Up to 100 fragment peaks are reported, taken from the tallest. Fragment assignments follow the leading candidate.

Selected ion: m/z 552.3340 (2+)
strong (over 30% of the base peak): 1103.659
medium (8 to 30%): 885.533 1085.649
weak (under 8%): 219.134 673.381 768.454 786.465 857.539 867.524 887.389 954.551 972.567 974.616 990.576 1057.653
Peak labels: 1103.659 (precursor+), 885.533 (b7+), 972.567 (b8+), 857.539 (a7+), 786.465 (b6+), 974.616 (y8+), 867.524 (b7-H2O+), 219.134 (y2+), 673.381 (b5+), 768.454 (b6-H2O+), 954.551 (b8-H2O+)
Best match: ERMKKLVSI (0.98)
Modified residues: none
Calculated monoisotopic mass: 1102.6533 Da
Backbone bonds with an ion: 5 of 8
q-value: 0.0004
Protein: UDP-N-acetylglucosamine--peptide N-acetylglucosaminyltransferase 110 kDa subunit (OGT, O15294)
Location: 484-492

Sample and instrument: Sample: Homo sapiens. Cells lysed, HLA-I complexes immunoprecipitated with W6/32, peptides acid-eluted, RP-HPLC fractionated (odd/even pools without beta2-microglobulin), label-free LC-MS/MS on Orbitrap Fusion Lumos with de novo sequencing. The sample: strain: C8166; material: T cell line cells; treatment: uninfected; extract: HLA class I-bound peptides (W6/32 immunoprecipitation). No digest: the peptides were measured without adding a protease. The measurements were made on Orbitrap Fusion Lumos.